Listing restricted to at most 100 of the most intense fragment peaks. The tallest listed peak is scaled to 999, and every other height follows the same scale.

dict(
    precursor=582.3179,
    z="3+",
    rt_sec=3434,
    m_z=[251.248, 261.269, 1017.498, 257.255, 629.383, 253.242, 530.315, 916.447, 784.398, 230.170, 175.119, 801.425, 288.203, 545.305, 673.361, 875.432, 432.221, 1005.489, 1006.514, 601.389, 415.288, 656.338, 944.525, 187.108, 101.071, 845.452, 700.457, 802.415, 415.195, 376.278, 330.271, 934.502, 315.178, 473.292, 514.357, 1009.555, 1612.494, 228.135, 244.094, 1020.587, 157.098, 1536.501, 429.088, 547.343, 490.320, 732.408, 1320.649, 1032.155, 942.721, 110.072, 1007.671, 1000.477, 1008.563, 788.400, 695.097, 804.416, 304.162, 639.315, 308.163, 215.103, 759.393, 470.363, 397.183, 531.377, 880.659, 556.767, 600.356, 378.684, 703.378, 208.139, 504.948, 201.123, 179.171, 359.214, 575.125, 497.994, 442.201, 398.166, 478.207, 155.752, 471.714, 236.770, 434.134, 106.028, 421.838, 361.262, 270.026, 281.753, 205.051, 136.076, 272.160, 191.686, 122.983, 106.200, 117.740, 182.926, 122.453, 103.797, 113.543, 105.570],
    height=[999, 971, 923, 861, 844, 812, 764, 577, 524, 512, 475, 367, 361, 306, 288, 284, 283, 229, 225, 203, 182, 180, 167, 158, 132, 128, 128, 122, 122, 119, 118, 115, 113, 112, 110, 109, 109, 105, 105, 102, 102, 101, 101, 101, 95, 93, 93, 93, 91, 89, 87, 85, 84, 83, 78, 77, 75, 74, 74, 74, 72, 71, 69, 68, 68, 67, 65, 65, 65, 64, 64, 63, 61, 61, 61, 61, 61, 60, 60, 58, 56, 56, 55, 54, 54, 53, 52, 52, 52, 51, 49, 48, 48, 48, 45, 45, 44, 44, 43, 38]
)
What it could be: {"VGK[TMT6plex]DVTDQQLQER": "99%"}
Modifications: a TMT 6/10/11-plex tag on K3
Chemical formula: C70[13C]4H126N21[15N]O26
Calculated mass: 1743.9318 Da
Precursor error: +0.0 ppm
Cleavages seen: 11 of 12
Source protein: long-chain-fatty-acid--CoA ligase (MGAL_10B048638, A0A8B6BSQ7)
Location: 407-419
Measured neutral mass: 1743.932 Da
Residues the ladder does not order: V1-G2
Peaks accounted for: {"101.07": "Q immonium", "157.10": "b2", "175.12": "y1", "230.17": "whole tag", "304.16": "y2", "415.20": "y3-NH3", "432.22": "y3", "514.36": "b3", "530.32": "internal-GK[TMT6plex]D", "545.31": "y4", "601.39": "a4", "629.38": "b4", "656.34": "y5-NH3", "673.36": "y5", "784.40": "y6-NH3", "801.43": "y6", "916.45": "y7", "944.53": "b7", "1000.48": "y8-NH3", "1017.50": "y8"}

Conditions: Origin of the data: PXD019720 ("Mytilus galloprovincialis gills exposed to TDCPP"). The sample comes from Mytilus galloprovincialis. Protein cleavage by trypsin. Instrument of acquisition: LTQ Orbitrap Elite.